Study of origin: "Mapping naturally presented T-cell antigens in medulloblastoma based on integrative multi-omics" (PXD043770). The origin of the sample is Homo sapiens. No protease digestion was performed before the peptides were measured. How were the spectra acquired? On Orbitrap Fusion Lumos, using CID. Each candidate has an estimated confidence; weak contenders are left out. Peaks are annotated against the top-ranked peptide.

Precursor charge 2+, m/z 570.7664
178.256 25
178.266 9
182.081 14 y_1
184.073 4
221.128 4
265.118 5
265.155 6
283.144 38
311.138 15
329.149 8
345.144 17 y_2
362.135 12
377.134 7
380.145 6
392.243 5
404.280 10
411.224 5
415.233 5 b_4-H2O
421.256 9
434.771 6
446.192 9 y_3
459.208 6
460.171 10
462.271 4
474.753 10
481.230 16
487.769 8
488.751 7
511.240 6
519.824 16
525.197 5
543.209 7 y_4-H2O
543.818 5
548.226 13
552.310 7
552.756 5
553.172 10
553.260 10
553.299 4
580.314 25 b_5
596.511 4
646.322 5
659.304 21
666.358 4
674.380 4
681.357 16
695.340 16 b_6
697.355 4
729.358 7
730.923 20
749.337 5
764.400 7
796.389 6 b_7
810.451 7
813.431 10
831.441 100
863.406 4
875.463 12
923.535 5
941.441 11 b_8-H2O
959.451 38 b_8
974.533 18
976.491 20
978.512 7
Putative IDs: {"IFTAFDTYY": 0.99}
Modifications: none; Elemental formula: C57H73N9O16; Error: +0.6 ppm; Bond coverage: 4 of 8; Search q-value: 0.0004; From protein: EF-hand calcium-binding domain-containing protein 11 (EFCAB11, Q9BUY7); Location: 99-107; Taxon: Homo sapiens
Looks chimeric with: YFGKLGFYF, charge 2, m/z 571.29; its peaks: b_2 311.138, y_2 329.149, y_5 646.322, b_6 666.358, b_7 813.431, y_7 831.441, b_8 976.491, y_8 978.512